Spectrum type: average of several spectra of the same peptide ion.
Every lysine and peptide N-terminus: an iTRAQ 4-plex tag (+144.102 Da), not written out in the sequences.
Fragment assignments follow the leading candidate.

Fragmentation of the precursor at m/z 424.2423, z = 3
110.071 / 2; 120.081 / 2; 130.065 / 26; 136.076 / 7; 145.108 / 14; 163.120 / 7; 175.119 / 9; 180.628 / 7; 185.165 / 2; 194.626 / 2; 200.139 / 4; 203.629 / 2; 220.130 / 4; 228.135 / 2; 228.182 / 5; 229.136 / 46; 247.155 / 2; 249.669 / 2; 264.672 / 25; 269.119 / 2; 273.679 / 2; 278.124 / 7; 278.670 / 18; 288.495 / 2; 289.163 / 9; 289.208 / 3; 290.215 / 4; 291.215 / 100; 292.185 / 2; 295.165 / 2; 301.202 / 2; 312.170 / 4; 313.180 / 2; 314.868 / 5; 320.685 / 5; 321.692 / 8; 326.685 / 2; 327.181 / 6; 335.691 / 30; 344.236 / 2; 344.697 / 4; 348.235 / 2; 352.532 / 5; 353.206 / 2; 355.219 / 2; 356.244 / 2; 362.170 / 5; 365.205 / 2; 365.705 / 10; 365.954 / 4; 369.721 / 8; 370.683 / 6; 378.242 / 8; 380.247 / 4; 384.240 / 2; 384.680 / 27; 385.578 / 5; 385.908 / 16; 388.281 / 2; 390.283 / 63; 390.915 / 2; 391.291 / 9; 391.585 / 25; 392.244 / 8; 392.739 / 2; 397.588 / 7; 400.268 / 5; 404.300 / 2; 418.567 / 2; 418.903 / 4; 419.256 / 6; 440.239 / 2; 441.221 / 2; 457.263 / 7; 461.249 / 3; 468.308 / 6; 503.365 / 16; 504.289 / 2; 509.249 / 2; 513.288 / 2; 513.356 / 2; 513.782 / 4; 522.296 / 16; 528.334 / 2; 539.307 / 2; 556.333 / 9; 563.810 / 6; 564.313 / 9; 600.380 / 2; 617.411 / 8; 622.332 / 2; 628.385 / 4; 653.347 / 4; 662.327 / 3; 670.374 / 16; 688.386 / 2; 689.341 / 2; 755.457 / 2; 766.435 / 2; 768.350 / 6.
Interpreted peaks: 291.215 -> y1, 390.283 -> y2, 503.365 -> y3, 617.411 -> y4, 295.165 -> y6^3, 194.626 -> b2^2, 278.124 -> b3^2, 768.350 -> b5, 384.680 -> b5^2, 441.221 -> b6^2, 600.380 -> y4-NH3, 457.263 -> b3-H3PO4, 229.136 -> b3-H3PO4^2, 269.119 -> b3-H2O^2, 556.333 -> b4-H3PO4, 278.670 -> b4-H3PO4^2, 670.374 -> b5-H3PO4, 335.691 -> b5-H3PO4^2, 391.585 -> p-H3PO4^3, 418.567 -> p-NH3^3, 200.139 -> internal-NL-CO, 228.135 -> internal-NL, 145.108 -> intact tag, 391.291 -> y2 iso1
Ranking:
1. RSS[Phospho]VNLVK, 0.80
2. RS[Phospho]SVNLVK, 0.20
Protein: Heat shock 70 kDa protein 12B (Hspa12b, Q9CZJ2) | Position in protein: 432-439 | Protein's organism: Mus musculus

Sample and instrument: In terms of species, the sample is from Mus musculus. Acquired with HCD fragmentation.